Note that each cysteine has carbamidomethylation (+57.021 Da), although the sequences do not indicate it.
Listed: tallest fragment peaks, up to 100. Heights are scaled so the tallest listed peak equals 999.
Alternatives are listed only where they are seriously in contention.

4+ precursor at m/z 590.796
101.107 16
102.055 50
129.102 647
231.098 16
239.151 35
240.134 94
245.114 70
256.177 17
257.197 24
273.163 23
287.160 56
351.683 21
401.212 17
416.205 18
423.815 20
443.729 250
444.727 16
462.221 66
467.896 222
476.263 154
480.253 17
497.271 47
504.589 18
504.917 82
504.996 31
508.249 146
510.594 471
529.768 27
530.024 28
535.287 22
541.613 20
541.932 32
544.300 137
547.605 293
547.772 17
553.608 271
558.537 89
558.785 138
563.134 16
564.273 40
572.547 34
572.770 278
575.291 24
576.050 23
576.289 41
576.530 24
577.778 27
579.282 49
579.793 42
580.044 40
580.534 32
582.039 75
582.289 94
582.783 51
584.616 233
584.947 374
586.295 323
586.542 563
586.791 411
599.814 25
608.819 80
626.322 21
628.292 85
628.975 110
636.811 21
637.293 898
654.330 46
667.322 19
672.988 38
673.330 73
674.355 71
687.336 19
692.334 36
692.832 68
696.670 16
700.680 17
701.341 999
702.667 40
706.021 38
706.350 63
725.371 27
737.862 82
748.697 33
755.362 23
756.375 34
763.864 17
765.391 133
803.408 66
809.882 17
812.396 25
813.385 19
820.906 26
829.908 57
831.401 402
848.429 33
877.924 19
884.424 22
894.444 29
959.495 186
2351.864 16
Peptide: VRGYPEEKKEEEGSANRRPE (confidence 0.99)
PTMs: none | Formula: C98H158N32O36 | Matched intensity: 67% | Backbone bonds with an ion: 13 of 19 | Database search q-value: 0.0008 | Observed mass: 2359.155 Da | Stretches of unproven order: V1-R2, G3-Y4, G13-S14, A15-R17, P19-E20
Ion assignments:
101.11,K immonium
102.06,E immonium
239.15,b2-NH3
245.11,y2
256.18,b2
257.20,internal-KK
287.16,b5(2+)
351.68,b6(2+)
401.21,y3
416.21,b7(2+)
443.73,y8(2+)
467.90,y12(3+)
476.26,b4
480.25,b8(2+)
508.25,y9(2+)
510.59,y13(3+)
544.30,b9(2+)
553.61,y14(3+)
572.77,y10(2+)
586.30,p-H2O(4+)
586.54,p-NH3(4+)
586.79,p-NH3(4+) isotope
599.81,b10-H2O(2+)
608.82,b10(2+)
628.29,y11-H2O(2+)
628.98,y16(3+)
637.29,y11(2+)
654.33,y5-NH3
692.33,y12-H2O(2+)
692.83,y12-NH3(2+)
701.34,y12(2+)
706.02,b18(3+)
706.35,b18(3+) isotope
725.37,y6-NH3
737.86,b12(2+)
756.38,y13-H2O(2+)
765.39,y13(2+)
803.41,a7
809.88,b14(2+)
812.40,y7-NH3
813.39,b7-H2O
820.91,y14-H2O(2+)
829.91,y14(2+)
831.40,b7
959.50,b8

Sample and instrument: The sample originates from Homo sapiens. Protease digestion: not performed. Instrument: Orbitrap Exploris 480.